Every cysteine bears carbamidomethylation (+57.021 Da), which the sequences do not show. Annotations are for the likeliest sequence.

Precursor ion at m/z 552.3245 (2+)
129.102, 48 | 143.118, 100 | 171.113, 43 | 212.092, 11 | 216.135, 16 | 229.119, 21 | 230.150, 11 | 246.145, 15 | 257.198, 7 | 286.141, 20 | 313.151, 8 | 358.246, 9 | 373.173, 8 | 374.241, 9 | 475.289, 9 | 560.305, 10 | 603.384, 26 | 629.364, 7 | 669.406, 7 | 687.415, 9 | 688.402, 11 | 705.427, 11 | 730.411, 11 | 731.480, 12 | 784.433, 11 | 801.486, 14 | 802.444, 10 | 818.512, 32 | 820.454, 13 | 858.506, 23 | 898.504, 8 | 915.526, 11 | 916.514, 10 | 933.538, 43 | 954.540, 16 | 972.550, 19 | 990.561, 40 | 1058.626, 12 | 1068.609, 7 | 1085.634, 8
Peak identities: [(246.145, "y(2)"), (374.241, "y(3)"), (475.289, "y(4)"), (603.384, "y(5)"), (731.480, "y(6)"), (818.512, "y(7)"), (933.538, "y(8)"), (171.113, "b(2)"), (286.141, "b(3)"), (373.173, "b(4)"), (629.364, "b(6)"), (730.411, "b(7)"), (858.506, "b(8)"), (972.550, "b(9)"), (229.119, "y(2)-NH3"), (801.486, "y(7)-NH3"), (915.526, "y(8)-H2O"), (916.514, "y(8)-NH3"), (954.540, "b(9)-H2O"), (143.118, "a(2)"), (216.135, "int SK"), (230.150, "int KT"), (257.198, "int KK"), (358.246, "int KKT")]
Peptide: GLDSKKTKNL (prob. 0.99)
Mods: none
Calculated monoisotopic mass: 1102.6346 Da
Intensity explained: 69%
Bonds covered: 8 of 9
Protein: Complex I-B14.7 (nduf-11, Q17512)
Residues whose order the peaks leave open: G1-L2

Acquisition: Species: Caenorhabditis elegans. Sample conditions: strain: syp-4::ha(ie29); gfp::cosa-1(meIs8); genotype: HA-tagged SYP-4, GFP-tagged COSA-1; material: meiotic nuclei from germline; time: young adult (48 hours after L1); medium: peptone-enriched nematode growth medium with E. coli OP50; treatment: bait: anti-HA antibody (SYP-4::HA); extract: anti-HA immunoprecipitation, in-gel digestion. The digesting enzyme was chymotrypsin.